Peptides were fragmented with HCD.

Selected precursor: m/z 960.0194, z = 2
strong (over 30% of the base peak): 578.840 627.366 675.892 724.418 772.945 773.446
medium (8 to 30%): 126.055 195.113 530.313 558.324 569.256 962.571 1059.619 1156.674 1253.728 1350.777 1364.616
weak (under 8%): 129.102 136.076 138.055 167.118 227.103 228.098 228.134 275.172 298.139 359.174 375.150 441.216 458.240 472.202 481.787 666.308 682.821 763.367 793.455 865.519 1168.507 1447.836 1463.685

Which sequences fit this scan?
1) SSAEPPPPPPPPPLPSVGAK (prob. 99%)

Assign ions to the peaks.
m/z 129.102: y1-H2O
m/z 167.118: int. PP-CO
m/z 195.113: int. PP
m/z 227.103: int. EP
m/z 228.098: b3-H2O
m/z 228.134: int. VGA
m/z 275.172: y3
m/z 298.139: int. AEP
m/z 375.150: b4
m/z 472.202: b5
m/z 481.787: y10²⁺
m/z 530.313: y11²⁺
m/z 558.324: y6
m/z 569.256: b6
m/z 578.840: y12²⁺
m/z 627.366: y13²⁺
m/z 666.308: b7
m/z 675.892: y14²⁺
m/z 724.418: y15²⁺
m/z 763.367: b8
m/z 772.945: y16²⁺
m/z 773.446: y16²⁺ 13C
m/z 865.519: y9
m/z 962.571: y10
m/z 1059.619: y11
m/z 1156.674: y12
m/z 1253.728: y13
m/z 1350.777: y14
m/z 1447.836: y15

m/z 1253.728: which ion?
The peak at m/z 1253.728 comes from y13, that is, the last 13 residues (PPPPPPLPSVGAK), charge 1+.

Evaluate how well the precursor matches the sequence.
Against the calculated m/z of 960.0173, the error is +2.2 ppm.

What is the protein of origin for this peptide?
Inverted formin-2 (INF2, Q27J81), residues 433 to 452.

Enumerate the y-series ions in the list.
y3, y6, y9, y10, y11, y12, y13, y14, y15 and y16.